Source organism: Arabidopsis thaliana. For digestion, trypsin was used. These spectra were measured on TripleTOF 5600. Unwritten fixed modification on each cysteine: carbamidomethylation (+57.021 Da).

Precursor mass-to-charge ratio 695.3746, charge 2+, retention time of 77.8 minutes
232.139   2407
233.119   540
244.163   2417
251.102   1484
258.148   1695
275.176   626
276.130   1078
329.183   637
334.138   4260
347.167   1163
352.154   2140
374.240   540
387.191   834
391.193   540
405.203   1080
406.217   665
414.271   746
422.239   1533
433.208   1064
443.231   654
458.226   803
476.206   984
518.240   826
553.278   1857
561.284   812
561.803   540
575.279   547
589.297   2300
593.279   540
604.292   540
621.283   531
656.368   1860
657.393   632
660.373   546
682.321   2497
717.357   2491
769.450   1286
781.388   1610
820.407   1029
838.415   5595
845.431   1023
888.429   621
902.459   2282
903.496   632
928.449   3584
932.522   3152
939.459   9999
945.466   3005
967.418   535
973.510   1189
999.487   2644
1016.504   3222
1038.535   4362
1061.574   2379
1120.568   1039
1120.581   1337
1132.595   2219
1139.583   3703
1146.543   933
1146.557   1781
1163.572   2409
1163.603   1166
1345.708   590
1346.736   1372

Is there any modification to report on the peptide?
No, none.

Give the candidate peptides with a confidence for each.
SAVAEYLNQGLPK
ID confidence: very high

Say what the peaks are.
{"y2+": 244.163, "b3+": 258.148, "b4+": 329.183, "y4+": 414.271, "b5+": 458.226, "b6+": 621.283, "y6+": 656.368, "y7+": 769.450, "y8+": 932.522, "y9+": 1061.574, "y10+": 1132.595, "b11+": 1146.557}

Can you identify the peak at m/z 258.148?
At m/z 258.148 the ion is b3+, which denotes the first 3 residues (SAV), charge 1+.